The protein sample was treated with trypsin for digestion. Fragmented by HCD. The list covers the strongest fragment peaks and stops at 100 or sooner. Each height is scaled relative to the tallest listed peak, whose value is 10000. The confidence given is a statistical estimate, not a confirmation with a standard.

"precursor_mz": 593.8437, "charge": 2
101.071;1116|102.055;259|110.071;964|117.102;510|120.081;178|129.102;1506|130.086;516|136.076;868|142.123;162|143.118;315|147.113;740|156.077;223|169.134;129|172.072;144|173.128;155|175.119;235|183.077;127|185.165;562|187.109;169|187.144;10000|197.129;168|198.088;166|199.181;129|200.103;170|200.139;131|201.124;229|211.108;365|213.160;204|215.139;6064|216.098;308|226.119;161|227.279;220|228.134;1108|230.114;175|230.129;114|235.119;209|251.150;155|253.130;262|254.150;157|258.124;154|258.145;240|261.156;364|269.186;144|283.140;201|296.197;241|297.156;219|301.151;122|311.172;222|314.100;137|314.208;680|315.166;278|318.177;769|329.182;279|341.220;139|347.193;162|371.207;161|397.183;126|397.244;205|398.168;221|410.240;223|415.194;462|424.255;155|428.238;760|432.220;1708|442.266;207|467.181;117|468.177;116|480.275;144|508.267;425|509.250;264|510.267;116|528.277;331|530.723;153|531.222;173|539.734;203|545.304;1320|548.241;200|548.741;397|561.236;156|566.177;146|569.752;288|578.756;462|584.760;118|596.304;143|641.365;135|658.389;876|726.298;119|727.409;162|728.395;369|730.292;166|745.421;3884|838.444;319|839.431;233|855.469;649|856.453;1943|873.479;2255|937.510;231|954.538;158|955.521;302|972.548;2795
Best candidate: TLVQSLLNGNK - 99%
Calculated mass: 1185.6717 Da | Mass error: +0.9 ppm | Explained intensity: 78% | Measured neutral mass: 1185.673 Da | Residues whose order the peaks leave open: T1-L2
Matched peaks: 101.071 -> immonium Q, 129.102 -> y1-H2O, 130.086 -> y1-NH3, 147.113 -> y1, 172.072 -> NG internal, 173.128 -> SL-CO internal, 185.165 -> LV-CO internal, 187.144 -> a2, 197.129 -> b2-H2O, 198.088 -> QS-H2O internal, 200.139 -> VQ-CO internal, 201.124 -> SL internal, 213.160 -> LV internal, 215.139 -> b2, 216.098 -> QS internal, 228.134 -> VQ internal, 261.156 -> y2, 296.197 -> b3-H2O, 297.156 -> VQS-H2O internal, 301.151 -> y3-NH3, 311.172 -> QSL-H2O internal, 314.208 -> b3, 315.166 -> VQS internal, 318.177 -> y3, 329.182 -> QSL internal, 341.220 -> LVQ internal, 415.194 -> y4-NH3, 424.255 -> b4-H2O, 428.238 -> y8-H2O++, 432.220 -> y4, 442.266 -> b4, 528.277 -> y5-NH3, 545.304 -> y5, 641.365 -> y6-NH3, 658.389 -> y6, 727.409 -> y7-H2O, 728.395 -> y7-NH3, 745.421 -> y7, 855.469 -> y8-H2O, 856.453 -> y8-NH3, 873.479 -> y8, 954.538 -> y9-H2O, 955.521 -> y9-NH3, 972.548 -> y9